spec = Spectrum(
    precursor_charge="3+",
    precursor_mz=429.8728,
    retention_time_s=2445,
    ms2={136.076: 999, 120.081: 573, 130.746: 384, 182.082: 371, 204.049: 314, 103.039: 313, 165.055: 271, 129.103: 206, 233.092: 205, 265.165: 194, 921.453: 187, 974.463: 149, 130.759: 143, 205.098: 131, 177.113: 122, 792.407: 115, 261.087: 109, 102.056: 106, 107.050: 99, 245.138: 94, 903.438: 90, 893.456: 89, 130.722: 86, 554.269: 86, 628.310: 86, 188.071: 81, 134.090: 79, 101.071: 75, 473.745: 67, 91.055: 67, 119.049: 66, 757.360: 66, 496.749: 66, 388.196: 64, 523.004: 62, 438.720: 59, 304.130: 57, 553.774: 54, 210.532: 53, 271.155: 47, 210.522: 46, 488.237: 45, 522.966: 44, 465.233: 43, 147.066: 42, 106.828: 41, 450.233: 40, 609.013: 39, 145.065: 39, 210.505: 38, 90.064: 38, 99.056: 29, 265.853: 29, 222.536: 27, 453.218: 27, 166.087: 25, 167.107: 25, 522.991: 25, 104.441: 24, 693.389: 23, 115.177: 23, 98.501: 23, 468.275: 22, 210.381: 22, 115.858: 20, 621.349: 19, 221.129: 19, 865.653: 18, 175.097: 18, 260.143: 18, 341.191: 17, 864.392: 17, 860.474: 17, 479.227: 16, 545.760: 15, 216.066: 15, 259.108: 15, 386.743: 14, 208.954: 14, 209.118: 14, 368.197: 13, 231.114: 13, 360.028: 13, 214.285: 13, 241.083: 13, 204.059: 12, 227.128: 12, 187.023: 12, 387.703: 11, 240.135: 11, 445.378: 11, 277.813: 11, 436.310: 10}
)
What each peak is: 182.082 y1 +Y; 260.143 b2 +KM; 792.407 b6; 921.453 b7 +E; 496.749 b8^2 +A; 553.774 b9^2 +N; 387.703 b6-H2O^2; 388.196 b6-NH3^2; 903.438 b7-H2O; 488.237 b8-NH3^2; 893.456 a7; 101.071 imm Q; 102.056 imm E; 120.081 imm F; 136.076 imm Y
Sequences that fit: {"KMKEFQEANY": "high, 98%"}
Modifications: none; Elemental formula: C57H86N14O18S; Intensity explained: 37%; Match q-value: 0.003; From protein: Polyhomeotic-like protein 1 (PHC1, P78364); Position in protein: 841-850; Protein's organism: Homo sapiens; Measured neutral mass: 1286.597 Da; Residues whose order the peaks leave open: K1-M2, K3-Q6

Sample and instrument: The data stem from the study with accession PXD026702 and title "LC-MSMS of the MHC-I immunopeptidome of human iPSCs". The analysed material came from Homo sapiens. No enzymatic digestion preceded the measurement of these peptides. Instrument used: Q Exactive HF.